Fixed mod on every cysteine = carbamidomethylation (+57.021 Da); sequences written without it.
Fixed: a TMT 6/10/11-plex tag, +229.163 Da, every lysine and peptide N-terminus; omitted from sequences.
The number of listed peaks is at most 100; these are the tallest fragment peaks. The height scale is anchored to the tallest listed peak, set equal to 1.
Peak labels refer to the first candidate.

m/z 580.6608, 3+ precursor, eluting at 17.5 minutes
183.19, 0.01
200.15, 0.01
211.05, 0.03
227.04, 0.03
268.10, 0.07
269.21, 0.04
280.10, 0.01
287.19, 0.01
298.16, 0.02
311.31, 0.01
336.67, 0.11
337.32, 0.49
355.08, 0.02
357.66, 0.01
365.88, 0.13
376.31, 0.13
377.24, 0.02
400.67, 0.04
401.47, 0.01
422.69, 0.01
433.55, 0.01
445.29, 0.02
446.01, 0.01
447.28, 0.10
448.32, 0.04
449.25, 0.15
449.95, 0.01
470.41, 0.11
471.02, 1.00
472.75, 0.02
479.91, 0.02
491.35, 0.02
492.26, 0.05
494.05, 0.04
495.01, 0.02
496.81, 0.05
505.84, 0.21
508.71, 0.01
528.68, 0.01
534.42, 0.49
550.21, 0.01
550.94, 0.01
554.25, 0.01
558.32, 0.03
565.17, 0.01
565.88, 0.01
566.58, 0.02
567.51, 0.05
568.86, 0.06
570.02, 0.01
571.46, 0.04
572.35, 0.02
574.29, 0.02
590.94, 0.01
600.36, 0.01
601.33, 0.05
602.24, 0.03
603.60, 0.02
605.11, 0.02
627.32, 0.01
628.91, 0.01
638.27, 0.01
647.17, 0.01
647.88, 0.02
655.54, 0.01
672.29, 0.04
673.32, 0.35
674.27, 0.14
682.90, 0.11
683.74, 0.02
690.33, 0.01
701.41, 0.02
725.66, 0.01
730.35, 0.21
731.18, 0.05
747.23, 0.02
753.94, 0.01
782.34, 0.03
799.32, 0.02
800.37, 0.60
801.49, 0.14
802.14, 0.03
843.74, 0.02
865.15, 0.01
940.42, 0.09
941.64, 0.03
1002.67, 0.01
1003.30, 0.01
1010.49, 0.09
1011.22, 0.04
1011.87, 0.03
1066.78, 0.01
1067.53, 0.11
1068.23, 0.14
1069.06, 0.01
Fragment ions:
y1 +K: 376.31
y2 +A: 447.28
y4 +PE: 673.32
y4(2+): 337.32
y5 +G: 730.35
y5(2+): 365.88
y7 +PL: 940.42
y7(2+): 471.02
b4: 601.33
b5 +A: 672.29
b5(2+): 336.67
b6 +Q: 800.37
b6(2+): 400.67
b7(2+) +P: 449.25
b8 +L: 1010.49
b8(2+): 505.84
b9 +G: 1067.53
b9(2+): 534.42
b12(2+) +PEA: 682.90
y3-18: 558.32
b6-18: 782.34
b8-18(2+): 496.81
y1 iso1: 377.24
y2 iso1: 448.32
y4 iso1: 674.27
y5 iso1: 731.18
b6 iso1: 801.49
Putative peptide: GNAEAQPLGPEAK
Chance of being right: 0.99
Not ruled out: nothing close
PTMs: only the fixed ones
Calculated mass: 1738.9619 Da
Precursor error: -0.8 ppm
Bonds covered: 8 of 12
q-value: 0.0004
From protein: Glutamate-rich protein 5 (ERICH5, Q6P6B1)
Neutral mass: 1738.961 Da
Order not fixed by the main ion series: G1-E4, P10-E11

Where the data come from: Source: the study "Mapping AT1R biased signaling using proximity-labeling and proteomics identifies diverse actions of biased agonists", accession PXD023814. The biological source of the sample is Homo sapiens. The sample: material: cells (streptavidin-enriched proximity-labeled proteins); genotype: doxycycline-inducible AT1R-APEX overexpression; extract: biotin-streptavidin enrichment; method: TMT multiplexed labeling, Orbitrap. Cleaved with trypsin. These are CID spectra. Fragment tolerance: 0.5 m/z.